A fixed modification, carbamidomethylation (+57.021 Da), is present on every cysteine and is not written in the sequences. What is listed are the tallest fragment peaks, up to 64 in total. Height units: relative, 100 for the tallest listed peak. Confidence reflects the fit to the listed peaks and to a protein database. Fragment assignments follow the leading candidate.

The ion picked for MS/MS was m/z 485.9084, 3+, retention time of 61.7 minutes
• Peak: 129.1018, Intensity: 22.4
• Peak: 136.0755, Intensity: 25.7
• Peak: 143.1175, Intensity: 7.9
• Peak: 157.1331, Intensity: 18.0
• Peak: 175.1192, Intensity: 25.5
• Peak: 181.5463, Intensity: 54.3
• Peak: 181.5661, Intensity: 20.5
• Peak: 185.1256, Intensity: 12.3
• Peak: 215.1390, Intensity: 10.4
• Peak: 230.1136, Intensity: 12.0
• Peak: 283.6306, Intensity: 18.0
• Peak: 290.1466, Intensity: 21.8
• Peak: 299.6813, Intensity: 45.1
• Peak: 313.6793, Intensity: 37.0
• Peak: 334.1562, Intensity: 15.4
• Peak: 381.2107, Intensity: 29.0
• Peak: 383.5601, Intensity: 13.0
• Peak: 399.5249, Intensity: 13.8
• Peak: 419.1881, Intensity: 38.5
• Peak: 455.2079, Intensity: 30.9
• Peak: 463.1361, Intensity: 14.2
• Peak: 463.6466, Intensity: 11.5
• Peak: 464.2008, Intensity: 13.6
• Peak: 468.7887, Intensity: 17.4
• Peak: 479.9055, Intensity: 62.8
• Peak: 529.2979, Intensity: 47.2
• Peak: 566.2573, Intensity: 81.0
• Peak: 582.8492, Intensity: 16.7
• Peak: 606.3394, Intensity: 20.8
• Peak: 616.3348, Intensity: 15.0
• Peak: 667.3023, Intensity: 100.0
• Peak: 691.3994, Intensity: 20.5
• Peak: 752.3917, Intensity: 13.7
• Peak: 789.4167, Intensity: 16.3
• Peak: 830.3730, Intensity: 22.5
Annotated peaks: y1+ 175.1192 | y2+ 290.1466 | y3+ 419.1881 | y4+ 566.2573 | y4++ 283.6306 | y5+ 667.3023 | y5++ 334.1562 | y6+ 830.3730 | b5+ 529.2979 | b6++ 313.6793 | b7+ 789.4167 | y7-H2O++ 455.2079 | p-H2O+++ 479.9055 | immonium Y 136.0755
Peptide call: TGKEIPYTFEDR (confident, 99%)
Molecular formula: C65H98N16O22; Theoretical neutral mass: 1454.7042 Da; Share of listed intensity explained: 57%; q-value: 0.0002; Source protein: Serine hydroxymethyltransferase, mitochondrial (Shmt2, Q9CZN7); Location: 303-314; Order taken from the database: T1-I5

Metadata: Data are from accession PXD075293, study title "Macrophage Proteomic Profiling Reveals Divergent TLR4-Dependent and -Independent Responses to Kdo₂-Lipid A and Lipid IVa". Sample from Mus musculus. Immortalized mouse bone-marrow-derived macrophages were stimulated with hexa-acylated Kdo2-lipid A or tetra-acylated lipid IVa extracellularly, by transfection, or by Pam3CSK4 priming followed by transfection (non-canonical inflammasome stimulation), and profiled by label-free proteomics. These runs are a pilot comparing acyloxyacyl hydrolase (AOAH) knockout and wild-type macrophages under double stimulation with Kdo2-lipid A. Sample details: strain: immortalized bone-marrow-derived macrophages (iBMDM); material: cells; genotype: AOAH knockout; treatment: Pam3CSK4 priming then transfected Kdo2-lipid A (double stimulation); time: 6 h priming then 24 h transfection. Enzymatic digestion was performed using trypsin. Acquisition: HCD on LTQ Orbitrap Elite.